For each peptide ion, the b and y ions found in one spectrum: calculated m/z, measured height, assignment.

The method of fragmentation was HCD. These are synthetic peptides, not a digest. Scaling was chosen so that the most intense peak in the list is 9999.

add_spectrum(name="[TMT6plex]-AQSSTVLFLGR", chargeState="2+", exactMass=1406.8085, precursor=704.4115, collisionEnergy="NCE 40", peak_list={175.119: (9999, "y(1)"), 232.140: (2900, "y(2)"), 301.207: (7900, "b(1)"), 345.224: (2199, "y(3)"), 429.266: (3899, "b(2)"), 492.293: (1999, "y(4)"), 516.298: (1800, "b(3)"), 603.330: (1999, "b(4)"), 605.377: (1400, "y(5)"), 803.446: (7099, "b(6)"), 805.493: (700, "y(7)"), 892.525: (1100, "y(8)"), 916.530: (4699, "b(7)"), 979.557: (1700, "y(9)"), 1063.599: (1400, "b(8)"), 1107.616: (1500, "y(10)"), 1176.683: (100, "b(9)")})

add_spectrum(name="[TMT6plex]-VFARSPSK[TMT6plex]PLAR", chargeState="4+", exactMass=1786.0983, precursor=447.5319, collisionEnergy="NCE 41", peak_list={175.119: (9999, "y(1)"), 228.650: (400, "y(4)++"), 246.156: (900, "y(2)"), 329.239: (6098, "b(1)"), 352.226: (3701, "b(4)++"), 359.240: (700, "y(3)"), 362.227: (200, "y(8)+++"), 395.742: (1000, "b(5)++"), 407.279: (900, "y(5)++"), 437.940: (200, "y(10)+++"), 444.269: (400, "b(6)++"), 444.612: (3000, "b(8)+++"), 450.795: (2199, "y(6)++"), 456.293: (5698, "y(4)"), 476.307: (6601, "b(2)"), 476.962: (400, "b(9)+++"), 486.963: (900, "y(11)+++"), 487.785: (500, "b(7)++"), 499.321: (5297, "y(7)++"), 514.657: (800, "b(10)+++"), 538.336: (1300, "b(11)+++"), 542.837: (3100, "y(8)++"), 547.344: (3401, "b(3)"), 656.407: (400, "y(10)++"), 666.414: (100, "b(8)++"), 703.445: (200, "b(4)"), 714.940: (500, "b(9)++"), 729.941: (1100, "y(11)++"), 900.583: (300, "y(6)"), 974.562: (400, "b(7)"), 997.636: (300, "y(7)")})

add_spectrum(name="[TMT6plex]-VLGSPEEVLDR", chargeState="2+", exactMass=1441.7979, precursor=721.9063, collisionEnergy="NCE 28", peak_list={175.119: (9999, "y(1)"), 290.146: (300, "y(2)"), 329.239: (7402, "b(1)"), 403.230: (400, "y(3)"), 442.323: (4299, "b(2)"), 499.344: (1100, "b(3)"), 502.298: (3200, "y(4)"), 586.376: (2900, "b(4)"), 631.341: (2199, "y(5)"), 812.472: (2300, "b(6)"), 857.436: (1999, "y(7)"), 941.514: (3200, "b(7)"), 944.468: (800, "y(8)"), 1001.490: (3999, "y(9)"), 1040.583: (1999, "b(8)"), 1114.574: (6098, "y(10)"), 1153.667: (700, "b(9)"), 1268.694: (5800, "b(10)")})

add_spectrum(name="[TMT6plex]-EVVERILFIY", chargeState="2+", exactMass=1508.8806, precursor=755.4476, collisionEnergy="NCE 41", peak_list={182.081: (1459, "y(1)"), 295.165: (1666, "y(2)"), 359.213: (5834, "b(1)"), 421.750: (8124, "b(5)++"), 458.281: (7084, "b(2)"), 478.292: (1250, "b(6)++"), 534.834: (5209, "b(7)++"), 557.350: (9999, "b(3)"), 608.369: (5000, "b(8)++"), 664.911: (1042, "b(9)++"), 686.392: (5000, "b(4)"), 824.503: (4167, "y(6)"), 842.493: (833, "b(5)"), 953.545: (1875, "y(7)"), 955.577: (1042, "b(6)"), 1052.614: (4792, "y(8)"), 1068.661: (1250, "b(7)"), 1151.682: (5209, "y(9)"), 1215.730: (1666, "b(8)")})

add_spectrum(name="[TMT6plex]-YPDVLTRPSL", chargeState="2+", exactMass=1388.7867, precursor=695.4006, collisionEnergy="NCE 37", peak_list={132.102: (100, "y(1)"), 219.134: (500, "y(2)"), 316.187: (3200, "y(3)"), 393.234: (9999, "b(1)"), 450.761: (100, "y(8)++"), 472.288: (400, "y(4)"), 490.286: (200, "b(2)"), 499.287: (100, "y(9)++"), 537.811: (3701, "b(7)++"), 573.336: (700, "y(5)"), 586.337: (200, "b(8)++"), 605.313: (6298, "b(3)"), 629.853: (700, "b(9)++"), 704.382: (3000, "b(4)"), 785.488: (6098, "y(7)"), 817.466: (1899, "b(5)"), 900.515: (900, "y(8)"), 918.513: (600, "b(6)"), 997.568: (7699, "y(9)")})

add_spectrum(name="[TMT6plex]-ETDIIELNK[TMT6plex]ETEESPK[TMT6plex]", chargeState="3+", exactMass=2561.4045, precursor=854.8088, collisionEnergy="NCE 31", peak_list={473.328: (9999, "y(2)"), 560.361: (5000, "y(3)"), 575.287: (9999, "b(3)"), 801.456: (5000, "b(5)"), 816.964: (5000, "y(10)++"), 822.466: (9999, "b(10)++"), 937.512: (5000, "b(12)++"), 938.027: (9999, "y(12)++"), 994.569: (9999, "y(13)++"), 1002.033: (5000, "b(13)++"), 1045.549: (5000, "b(14)++")})

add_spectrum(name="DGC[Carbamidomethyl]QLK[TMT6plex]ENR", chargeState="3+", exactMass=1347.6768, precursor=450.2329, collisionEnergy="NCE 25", peak_list={173.056: (700, "b(2)"), 175.119: (1500, "y(1)"), 289.162: (1300, "y(2)"), 333.086: (1500, "b(3)"), 388.235: (5698, "y(4)++"), 418.204: (2099, "y(3)"), 444.777: (7997, "y(5)++"), 461.145: (400, "b(4)"), 466.247: (300, "b(6)++"), 508.806: (9999, "y(6)++"), 588.821: (3300, "y(7)++"), 617.332: (400, "y(8)++")})

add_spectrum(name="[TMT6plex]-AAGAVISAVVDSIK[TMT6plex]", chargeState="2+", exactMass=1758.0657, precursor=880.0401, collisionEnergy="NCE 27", peak_list={301.207: (2199, "b(1)"), 372.244: (2199, "b(2)"), 376.276: (5698, "y(1)"), 429.266: (1000, "b(3)"), 489.360: (1000, "y(2)"), 500.303: (2800, "b(4)"), 576.392: (9999, "y(3)"), 599.371: (5297, "b(5)"), 691.419: (1999, "y(4)"), 712.456: (4499, "b(6)"), 790.487: (2500, "y(5)"), 799.488: (1999, "b(7)"), 870.525: (2099, "b(8)"), 889.556: (1999, "y(6)"), 960.593: (1300, "y(7)"), 969.593: (2199, "b(9)"), 1047.625: (2800, "y(8)"), 1068.661: (1000, "b(10)"), 1160.709: (2300, "y(9)"), 1183.688: (3601, "b(11)"), 1259.777: (800, "y(10)"), 1383.804: (400, "b(13)"), 1387.836: (800, "y(12)"), 1458.873: (800, "y(13)")})

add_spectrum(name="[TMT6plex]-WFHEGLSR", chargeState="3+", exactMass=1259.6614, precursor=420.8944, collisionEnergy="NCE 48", peak_list={175.119: (5297, "y(1)"), 262.151: (1800, "y(2)"), 349.683: (200, "y(6)++"), 350.692: (200, "b(3)++"), 375.235: (400, "y(3)"), 416.250: (9999, "b(1)"), 432.257: (3100, "y(4)"), 561.299: (1200, "y(5)"), 563.318: (1899, "b(2)"), 698.358: (100, "y(6)")})